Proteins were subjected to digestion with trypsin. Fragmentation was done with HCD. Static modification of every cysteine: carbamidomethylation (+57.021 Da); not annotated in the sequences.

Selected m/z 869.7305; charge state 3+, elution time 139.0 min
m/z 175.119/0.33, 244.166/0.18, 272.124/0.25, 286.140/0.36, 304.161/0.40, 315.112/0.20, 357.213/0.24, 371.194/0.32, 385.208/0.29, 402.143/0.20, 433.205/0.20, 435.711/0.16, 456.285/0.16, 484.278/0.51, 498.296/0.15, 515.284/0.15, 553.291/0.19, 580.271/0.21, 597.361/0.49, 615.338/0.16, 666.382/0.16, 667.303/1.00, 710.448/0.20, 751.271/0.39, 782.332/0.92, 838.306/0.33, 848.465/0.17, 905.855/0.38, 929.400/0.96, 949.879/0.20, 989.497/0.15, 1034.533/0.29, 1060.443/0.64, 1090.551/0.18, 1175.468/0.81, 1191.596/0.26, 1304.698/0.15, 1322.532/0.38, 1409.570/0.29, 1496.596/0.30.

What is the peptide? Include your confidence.
IGDVVLLSPGCSSFDMFDSFEER
Confidence: 99%

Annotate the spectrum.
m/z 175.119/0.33 y1, 244.166/0.18 none, 272.124/0.25 int GDV, 286.140/0.36 b3, 304.161/0.40 y2, 315.112/0.20 int PGC, 357.213/0.24 a4, 371.194/0.32 int GDVV, 385.208/0.29 b4, 402.143/0.20 int SPGC, 433.205/0.20 y3, 435.711/0.16 none, 456.285/0.16 a5, 484.278/0.51 b5, 498.296/0.15 none, 515.284/0.15 none, 553.291/0.19 none, 580.271/0.21 y4, 597.361/0.49 b6, 615.338/0.16 none, 666.382/0.16 none, 667.303/1.00 y5, 710.448/0.20 b7, 751.271/0.39 none, 782.332/0.92 y6, 838.306/0.33 none, 848.465/0.17 none, 905.855/0.38 y15 2+, 929.400/0.96 y7, 949.879/0.20 none, 989.497/0.15 none, 1034.533/0.29 none, 1060.443/0.64 y8, 1090.551/0.18 none, 1175.468/0.81 y9, 1191.596/0.26 none, 1304.698/0.15 none, 1322.532/0.38 y10, 1409.570/0.29 y11, 1496.596/0.30 y12.

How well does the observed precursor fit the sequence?
The computed m/z is 869.7296; the error is therefore +1.1 ppm.